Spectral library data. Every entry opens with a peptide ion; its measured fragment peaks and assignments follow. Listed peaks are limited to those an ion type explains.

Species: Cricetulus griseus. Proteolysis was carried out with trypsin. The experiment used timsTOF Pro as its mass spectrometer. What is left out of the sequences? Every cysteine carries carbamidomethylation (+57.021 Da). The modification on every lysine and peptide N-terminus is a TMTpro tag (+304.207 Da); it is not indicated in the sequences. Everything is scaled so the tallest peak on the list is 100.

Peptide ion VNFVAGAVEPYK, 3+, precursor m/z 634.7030
120.081/54 <Imm-F>
451.317/9 <y1>
518.324/36 <b2>
614.390/24 <y2>
637.395/27 <a3>
665.393/100 <b3>
711.442/49 <y3>
764.449/23 <b4>
822.465/24 <y4-H2O>
963.573/8 <b7>
Reliability: 99%